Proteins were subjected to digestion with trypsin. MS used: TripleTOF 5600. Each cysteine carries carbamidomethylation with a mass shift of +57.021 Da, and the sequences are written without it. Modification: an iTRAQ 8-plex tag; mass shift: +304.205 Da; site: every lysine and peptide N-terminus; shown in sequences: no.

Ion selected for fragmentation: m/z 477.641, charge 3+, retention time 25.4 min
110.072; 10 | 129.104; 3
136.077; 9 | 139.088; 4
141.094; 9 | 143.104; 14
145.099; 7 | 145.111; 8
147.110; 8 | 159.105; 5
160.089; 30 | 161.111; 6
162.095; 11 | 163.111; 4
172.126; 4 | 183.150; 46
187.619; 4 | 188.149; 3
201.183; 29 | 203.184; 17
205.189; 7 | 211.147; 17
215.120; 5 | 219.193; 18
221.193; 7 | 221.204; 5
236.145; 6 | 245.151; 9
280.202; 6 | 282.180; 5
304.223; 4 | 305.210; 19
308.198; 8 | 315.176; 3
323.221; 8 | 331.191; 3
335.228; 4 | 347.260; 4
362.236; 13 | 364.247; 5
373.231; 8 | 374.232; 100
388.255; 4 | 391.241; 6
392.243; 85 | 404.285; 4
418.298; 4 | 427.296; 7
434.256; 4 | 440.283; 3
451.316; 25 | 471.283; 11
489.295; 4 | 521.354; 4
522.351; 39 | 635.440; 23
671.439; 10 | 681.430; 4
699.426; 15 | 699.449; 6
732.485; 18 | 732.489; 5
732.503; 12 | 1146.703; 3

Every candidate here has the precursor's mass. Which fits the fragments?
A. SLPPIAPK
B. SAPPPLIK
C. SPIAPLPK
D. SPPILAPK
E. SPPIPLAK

SPPIPLAK, labeled E.

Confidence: high
Annotated peaks:
282.18  int(PLA)
305.21  intact tag
308.20  int(PPI)
364.25  a1
392.24  b1
451.32  y1
471.28  b2-H2O
489.30  b2
522.35  y2
635.44  y3
671.44  a4
699.43  b4
732.49  y4